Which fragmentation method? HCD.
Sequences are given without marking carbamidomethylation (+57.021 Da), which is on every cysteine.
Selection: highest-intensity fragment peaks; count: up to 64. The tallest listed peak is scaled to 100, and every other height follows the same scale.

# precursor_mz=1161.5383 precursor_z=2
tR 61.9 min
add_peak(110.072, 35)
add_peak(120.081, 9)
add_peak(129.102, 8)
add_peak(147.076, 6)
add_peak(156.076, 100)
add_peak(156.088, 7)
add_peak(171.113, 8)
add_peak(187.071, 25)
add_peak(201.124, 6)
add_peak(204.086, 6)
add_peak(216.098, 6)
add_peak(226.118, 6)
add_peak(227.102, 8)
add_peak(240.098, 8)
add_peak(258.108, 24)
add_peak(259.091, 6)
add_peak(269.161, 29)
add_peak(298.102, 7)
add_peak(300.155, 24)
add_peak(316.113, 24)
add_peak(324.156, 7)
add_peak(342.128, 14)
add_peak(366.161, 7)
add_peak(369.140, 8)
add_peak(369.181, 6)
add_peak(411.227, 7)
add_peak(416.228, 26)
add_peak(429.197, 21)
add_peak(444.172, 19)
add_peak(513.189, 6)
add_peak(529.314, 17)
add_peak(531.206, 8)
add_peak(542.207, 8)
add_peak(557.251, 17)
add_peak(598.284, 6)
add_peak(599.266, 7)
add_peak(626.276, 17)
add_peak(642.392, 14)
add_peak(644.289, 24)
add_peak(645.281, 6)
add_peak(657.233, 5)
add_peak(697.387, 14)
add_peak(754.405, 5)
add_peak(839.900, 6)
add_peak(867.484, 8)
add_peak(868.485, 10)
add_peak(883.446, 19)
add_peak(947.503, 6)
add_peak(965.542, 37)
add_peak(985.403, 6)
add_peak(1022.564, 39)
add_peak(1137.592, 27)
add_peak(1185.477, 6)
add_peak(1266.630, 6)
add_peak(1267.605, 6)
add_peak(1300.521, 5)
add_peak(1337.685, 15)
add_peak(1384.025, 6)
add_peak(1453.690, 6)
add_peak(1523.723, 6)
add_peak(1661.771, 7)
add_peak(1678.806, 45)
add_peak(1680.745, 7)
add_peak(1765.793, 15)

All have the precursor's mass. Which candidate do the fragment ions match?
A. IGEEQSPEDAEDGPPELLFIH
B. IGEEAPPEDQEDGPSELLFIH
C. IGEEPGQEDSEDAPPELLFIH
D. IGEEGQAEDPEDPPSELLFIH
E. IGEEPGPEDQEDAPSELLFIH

Answer: A

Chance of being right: 99%
Peaks accounted for:
ion	m/z
immonium H	110.072
immonium F	120.081
y1	156.076
b2	171.113
int(GE)	187.071
int(QS)	216.098
int(PE)	227.102
int(EQ-H2O)	240.098
int(EQ)	258.108
int(EE)	259.091
y2	269.161
int(GEE-H2O)	298.102
b3	300.155
int(GEE)	316.113
int(PPE)	324.156
int(PED)	342.128
y3	416.228
b4	429.197
int(GEEQ)	444.172
y4	529.314
int(PEDAE)	542.207
b5	557.251
b6-H2O	626.276
y5	642.392
b6	644.289
int(PEDAED)	657.233
int(PPELLF)	697.387
y15++	839.900
y7	868.485
y8	965.542
b9	985.403
y9	1022.564
y10	1137.592
b11	1185.477
y11	1266.630
b12	1300.521
y12	1337.685
y15	1678.806
y16	1765.793